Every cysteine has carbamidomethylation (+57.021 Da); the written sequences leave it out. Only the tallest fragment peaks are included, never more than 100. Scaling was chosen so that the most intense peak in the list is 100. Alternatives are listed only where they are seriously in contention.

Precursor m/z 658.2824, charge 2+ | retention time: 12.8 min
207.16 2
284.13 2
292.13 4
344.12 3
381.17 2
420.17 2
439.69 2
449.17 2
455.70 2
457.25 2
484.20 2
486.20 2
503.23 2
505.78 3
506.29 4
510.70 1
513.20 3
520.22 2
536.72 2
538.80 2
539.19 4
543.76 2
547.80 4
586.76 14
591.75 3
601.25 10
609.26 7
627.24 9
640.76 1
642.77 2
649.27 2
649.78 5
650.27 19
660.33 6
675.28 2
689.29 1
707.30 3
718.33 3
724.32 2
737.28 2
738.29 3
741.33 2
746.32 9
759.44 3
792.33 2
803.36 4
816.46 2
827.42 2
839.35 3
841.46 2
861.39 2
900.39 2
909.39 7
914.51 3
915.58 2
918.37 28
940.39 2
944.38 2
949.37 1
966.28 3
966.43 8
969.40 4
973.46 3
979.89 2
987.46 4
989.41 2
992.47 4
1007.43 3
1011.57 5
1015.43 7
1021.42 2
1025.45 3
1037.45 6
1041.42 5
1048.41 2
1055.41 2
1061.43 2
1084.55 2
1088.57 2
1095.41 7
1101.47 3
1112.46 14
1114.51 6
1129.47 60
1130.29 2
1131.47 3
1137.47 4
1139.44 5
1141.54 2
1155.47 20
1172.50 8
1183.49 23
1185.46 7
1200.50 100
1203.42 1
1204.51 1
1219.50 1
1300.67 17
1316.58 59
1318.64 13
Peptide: YQYHPGGDPNAP (99%)
Modified residues: none; Formula: C59H78N16O19; Calculated mass: 1314.5629 Da; Error: -9.6 ppm; Matched intensity: 43%; Backbone bonds with an ion: 9 of 11; Protein match: Uncharacterized protein (PDIGIT_LOCUS10819, A0A9W4UKL6); Protein positions: 101-112; Species: Periconia digitata; Residues the ladder does not order: Y1-Q2, G7-D8
Fragment annotation:
b2	292.13
y4-NH3	381.17
b11-H2O 2+	591.75
y7-H2O	609.26
p-H2O 2+	649.27
p-NH3 2+	649.78
b5	689.29
y8-NH3	707.30
a6	718.33
y8	724.32
b6	746.32
y9	861.39
b8	918.37
y10-NH3	1007.43
b9	1015.43
a10	1101.47
b10-NH3	1112.46
b10	1129.47
b11-NH3	1183.49
b11	1200.50

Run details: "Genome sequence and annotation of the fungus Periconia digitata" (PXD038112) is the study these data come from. Organism: Periconia digitata. Sample details: strain: Y3 (CNCM I-4278); material: mycelium. Peptides were generated by digestion with trypsin. Instrument: timsTOF Pro.